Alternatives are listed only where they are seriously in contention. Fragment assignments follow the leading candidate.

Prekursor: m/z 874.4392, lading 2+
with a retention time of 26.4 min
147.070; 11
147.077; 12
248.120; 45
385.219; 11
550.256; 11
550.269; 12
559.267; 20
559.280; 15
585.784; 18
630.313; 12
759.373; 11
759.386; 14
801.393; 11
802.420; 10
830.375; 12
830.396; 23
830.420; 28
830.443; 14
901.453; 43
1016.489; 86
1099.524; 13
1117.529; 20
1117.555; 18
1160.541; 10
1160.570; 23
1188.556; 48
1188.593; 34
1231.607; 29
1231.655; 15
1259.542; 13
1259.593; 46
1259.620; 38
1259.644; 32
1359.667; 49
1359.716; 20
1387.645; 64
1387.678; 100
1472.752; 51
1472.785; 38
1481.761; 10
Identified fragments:
m/z 147.077: y1
m/z 248.120: y2
m/z 385.219: b3
m/z 759.373: b6
m/z 830.420: b7
m/z 901.453: b8
m/z 1016.489: b9
m/z 1117.529: b10
m/z 559.267: b10 2+
m/z 1188.556: b11
m/z 1259.593: b12
m/z 630.313: b12 2+
m/z 1387.645: b13
m/z 801.393: b15 2+
m/z 830.396: y8-NH3
m/z 1099.524: b10-H2O
m/z 550.256: b10-H2O 2+
m/z 585.784: b11-H2O 2+
m/z 802.420: a7
m/z 1160.570: a11
m/z 1231.607: a12
m/z 1359.667: a13
Putative peptide: DLRSWTAADTAAQITQ
Certainty: 99%
Mods: none
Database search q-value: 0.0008

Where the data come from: Taxon: Homo sapiens. Sample details: run type: fraction series; strain: IHW09031; material: HLA-homozygous B lymphoblastoid cells; medium: RPMI with 15% fetal bovine serum and sodium pyruvate; extract: HLA-DQ-bound peptides (SPVL3 antibody affinity eluate); fraction: RP-HPLC fraction 21. Which protease was used? None; the peptides were measured undigested. The spectra were recorded on TripleTOF 5600.